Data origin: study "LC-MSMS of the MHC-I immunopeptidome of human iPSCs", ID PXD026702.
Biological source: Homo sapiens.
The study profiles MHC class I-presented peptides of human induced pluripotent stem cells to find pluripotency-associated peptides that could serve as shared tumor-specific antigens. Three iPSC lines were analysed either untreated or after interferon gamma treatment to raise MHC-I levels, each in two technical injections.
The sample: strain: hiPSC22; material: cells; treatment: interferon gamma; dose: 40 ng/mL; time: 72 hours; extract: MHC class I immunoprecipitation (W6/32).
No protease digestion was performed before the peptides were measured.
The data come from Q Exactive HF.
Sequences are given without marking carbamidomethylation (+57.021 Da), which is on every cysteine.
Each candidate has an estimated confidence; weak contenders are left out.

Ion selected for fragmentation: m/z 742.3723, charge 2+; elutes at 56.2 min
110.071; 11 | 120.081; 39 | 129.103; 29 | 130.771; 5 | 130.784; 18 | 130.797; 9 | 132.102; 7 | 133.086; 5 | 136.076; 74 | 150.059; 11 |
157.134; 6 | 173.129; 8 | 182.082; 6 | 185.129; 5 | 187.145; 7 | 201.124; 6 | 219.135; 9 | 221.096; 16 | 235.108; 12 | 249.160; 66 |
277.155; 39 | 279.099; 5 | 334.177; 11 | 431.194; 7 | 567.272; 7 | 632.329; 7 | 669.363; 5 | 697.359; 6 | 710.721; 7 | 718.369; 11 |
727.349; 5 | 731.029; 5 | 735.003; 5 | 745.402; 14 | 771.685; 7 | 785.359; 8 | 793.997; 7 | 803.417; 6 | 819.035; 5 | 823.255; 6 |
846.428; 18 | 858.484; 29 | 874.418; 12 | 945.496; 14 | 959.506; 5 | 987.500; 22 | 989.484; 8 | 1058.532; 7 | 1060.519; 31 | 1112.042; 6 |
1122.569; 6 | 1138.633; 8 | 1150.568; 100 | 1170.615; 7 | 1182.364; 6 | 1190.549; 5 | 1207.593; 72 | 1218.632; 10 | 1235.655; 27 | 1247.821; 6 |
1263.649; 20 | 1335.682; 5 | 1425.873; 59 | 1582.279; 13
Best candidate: YLFDVQRNNIAM - 99%
Modifications: none
Chemical formula: C66H102N18O19S
Error: +0.7 ppm
Explained intensity: 58%
Backbone bonds with an ion: 8 of 11
Protein's organism: Homo sapiens
Neutral mass: 1482.730 Da
Residues whose order the peaks leave open: Y1-L2, R7-N9
Peak labels: immonium F 120.081; immonium Y 136.076; y1 150.059; int. IA-CO 157.134; int. IA 185.129; y2 221.096; a2 249.160; b2 277.155; y3 334.177; y4-NH3 431.194; b9-NH3^2+ 567.272; b10^2+ 632.329; y6 718.369; y7 846.428; y8 945.496; y9 1060.519; a9 1122.569; b9 1150.568; y10 1207.593; a10 1235.655; b10 1263.649